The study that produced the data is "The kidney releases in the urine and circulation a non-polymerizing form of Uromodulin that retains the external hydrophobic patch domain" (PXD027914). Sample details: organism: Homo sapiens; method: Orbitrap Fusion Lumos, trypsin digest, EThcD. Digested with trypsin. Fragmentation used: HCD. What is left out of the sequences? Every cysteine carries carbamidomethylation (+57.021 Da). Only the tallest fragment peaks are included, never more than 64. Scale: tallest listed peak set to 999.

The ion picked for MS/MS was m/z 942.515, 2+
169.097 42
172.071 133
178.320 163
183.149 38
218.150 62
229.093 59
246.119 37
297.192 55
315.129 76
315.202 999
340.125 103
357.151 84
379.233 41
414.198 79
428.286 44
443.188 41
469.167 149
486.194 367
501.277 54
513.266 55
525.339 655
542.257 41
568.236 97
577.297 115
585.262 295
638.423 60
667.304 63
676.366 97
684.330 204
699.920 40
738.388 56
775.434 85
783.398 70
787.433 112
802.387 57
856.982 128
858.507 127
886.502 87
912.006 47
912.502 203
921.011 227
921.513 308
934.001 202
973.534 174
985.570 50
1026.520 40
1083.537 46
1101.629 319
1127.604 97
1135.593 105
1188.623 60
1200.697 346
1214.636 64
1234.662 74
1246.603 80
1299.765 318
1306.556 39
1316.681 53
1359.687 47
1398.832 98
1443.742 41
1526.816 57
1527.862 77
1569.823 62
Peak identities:
mz,ion
218.150,y2
315.202,y3
428.286,y4
525.339,y5
638.423,y6
858.507,y8
973.534,y9
1101.629,y10
1200.697,y11
1299.765,y12
1398.832,y13
699.920,y13++
856.982,y16++
172.071,b1
229.093,b2
357.151,b3
486.194,b4
585.262,b5
684.330,b6
783.398,b7
1026.520,b9
1083.537,b10
1246.603,b11
1359.687,b12
1569.823,b14
297.192,y3-H2O
340.125,b3-NH3
469.167,b4-NH3
568.236,b5-NH3
667.304,b6-NH3
934.001,prec-NH3++
169.097,internal-PA
315.129,internal-GQE
379.233,internal-PLPA
414.198,internal-GQEV
Interpretation: [+43.0058]-QGQEVVVKDGYIPLPAK (confidence 0.90)
PTMs: carbamylation on the N-terminus; Bond coverage: 15 of 16